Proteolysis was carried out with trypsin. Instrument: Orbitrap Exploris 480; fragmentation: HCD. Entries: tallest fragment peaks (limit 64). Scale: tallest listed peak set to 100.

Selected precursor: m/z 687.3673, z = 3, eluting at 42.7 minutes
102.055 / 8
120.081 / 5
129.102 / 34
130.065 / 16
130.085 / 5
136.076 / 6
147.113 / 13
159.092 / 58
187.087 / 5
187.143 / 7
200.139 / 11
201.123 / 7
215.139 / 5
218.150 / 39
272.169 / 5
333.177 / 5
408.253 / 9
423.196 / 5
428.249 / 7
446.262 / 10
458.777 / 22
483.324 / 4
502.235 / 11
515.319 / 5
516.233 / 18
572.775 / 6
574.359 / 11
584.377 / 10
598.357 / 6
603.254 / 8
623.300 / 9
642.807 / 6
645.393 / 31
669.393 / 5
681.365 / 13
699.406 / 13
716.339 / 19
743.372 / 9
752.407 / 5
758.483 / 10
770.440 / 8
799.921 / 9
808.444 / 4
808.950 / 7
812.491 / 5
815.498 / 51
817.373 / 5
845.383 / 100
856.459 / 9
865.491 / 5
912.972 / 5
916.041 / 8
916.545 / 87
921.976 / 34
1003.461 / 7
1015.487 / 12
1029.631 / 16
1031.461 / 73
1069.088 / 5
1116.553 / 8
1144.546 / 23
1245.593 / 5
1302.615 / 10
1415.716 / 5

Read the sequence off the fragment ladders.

The precursor at m/z 687.3673, charge 3+, has a neutral mass of 2059.080 Da.

In the y series, reading runs from the C-terminus and begins at water plus a proton (19.018):
y1 147.113: +128.095 = K
y2 218.150: +71.037 = A
y3 333.177: +115.027 = D
y4 446.262: +113.085 = L/I
y5 574.359: +128.097 = K
y6 645.393: +71.034 = A
y7 758.483: +113.090 = L/I
y8 815.498: +57.015 = G
y9 916.545: +101.047 = T
y10 1029.631: +113.086 = L/I
The whole peptide (MH+) lies 1030.46 above the last y ion, matching a gap of unknown composition

Reading from the N-terminal end, the b series starts at a proton (1.007):
b? 603.254: +602.247 = a gap of unknown composition
b? 716.339: +113.085 = L/I
b? 845.383: +129.044 = E
b? 1031.461: +186.078 = W
b? 1144.546: +113.085 = L/I
b? 1245.593: +101.047 = T
b? 1302.615: +57.022 = G

Partial sequence: (602.247 Da)LEWLTGLAKLDAK. I and L are not distinguished.

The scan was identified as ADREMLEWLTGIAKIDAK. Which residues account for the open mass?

602.247 Da is ADREM, whose residues add up to 602.248.
Total: 2059.077 Da calculated, 2059.080 Da from the precursor.

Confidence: 99%
Annotated peaks: y(1) 147.113 | y(2) 218.150 | y(3) 333.177 | y(4) 446.262 | y(5) 574.359 | y(6) 645.393 | y(7) 758.483 | y(8) 815.498 | y(8)++ 408.253 | y(9) 916.545 | y(9)++ 458.777 | y(10) 1029.631 | y(10)++ 515.319 | b(5) 603.254 | b(6) 716.339 | b(7) 845.383 | b(7)++ 423.196 | b(8) 1031.461 | b(8)++ 516.233 | b(9) 1144.546 | b(9)++ 572.775 | b(10) 1245.593 | b(10)++ 623.300 | b(11) 1302.615 | b(16)++ 921.976 | y(1)-H2O 129.102 | y(1)-NH3 130.085 | y(2)-H2O 200.139 | y(2)-NH3 201.123 | y(4)-H2O 428.249 | b(11)-H2O++ 642.807 | b(16)-H2O++ 912.972 | a(8) 1003.461 | a(9) 1116.553 | p-H2O+++ 681.365 | int(LT-CO) 187.143 | int(LT) 215.139 | imm. E 102.055 | imm. W 159.092